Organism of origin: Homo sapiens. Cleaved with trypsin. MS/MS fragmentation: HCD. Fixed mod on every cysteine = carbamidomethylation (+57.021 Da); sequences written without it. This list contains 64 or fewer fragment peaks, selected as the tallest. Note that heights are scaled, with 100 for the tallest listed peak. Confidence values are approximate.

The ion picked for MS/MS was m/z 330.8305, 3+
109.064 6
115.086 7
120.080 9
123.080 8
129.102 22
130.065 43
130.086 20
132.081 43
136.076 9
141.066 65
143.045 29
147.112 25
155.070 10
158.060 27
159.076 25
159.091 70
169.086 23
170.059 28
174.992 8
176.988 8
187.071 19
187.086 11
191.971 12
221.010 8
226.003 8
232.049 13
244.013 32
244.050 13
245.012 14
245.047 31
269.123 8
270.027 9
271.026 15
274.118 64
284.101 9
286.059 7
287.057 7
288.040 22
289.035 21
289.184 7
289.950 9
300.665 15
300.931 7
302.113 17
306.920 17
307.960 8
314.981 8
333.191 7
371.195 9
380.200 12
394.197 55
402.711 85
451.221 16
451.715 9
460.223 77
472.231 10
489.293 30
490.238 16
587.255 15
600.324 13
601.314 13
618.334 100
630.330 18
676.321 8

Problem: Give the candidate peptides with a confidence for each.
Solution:
- ADWERWK (prob. 99%)

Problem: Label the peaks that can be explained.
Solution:
| m/z | ion |
|---|---|
| 147.11 | y1 |
| 333.19 | y2 |
| 489.29 | y3 |
| 618.33 | y4 |
| 402.71 | y5²⁺ |
| 460.22 | y6²⁺ |
| 187.07 | b2 |
| 129.10 | y1-H2O |
| 130.09 | y1-NH3 |
| 600.32 | y4-H2O |
| 300.67 | y4-H2O²⁺ |
| 394.20 | y5-NH3²⁺ |
| 451.22 | y6-H2O²⁺ |
| 451.72 | y6-NH3²⁺ |
| 159.08 | a2 |
| 274.12 | int. DW-CO |
| 302.11 | int. DW |
| 472.23 | int. WER |
| 587.26 | int. DWER |
| 159.09 | imm. W |

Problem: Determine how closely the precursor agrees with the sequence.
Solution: Error in ppm: -2.3 (calculated m/z 330.8312).

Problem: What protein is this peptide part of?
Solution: Sorting nexin-7 (SNX7, Q9UNH6), residues 332 to 338.

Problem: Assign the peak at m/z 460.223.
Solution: m/z 460.223 is identified as y6²⁺, representing the last 6 residues (DWERWK), charge 2+.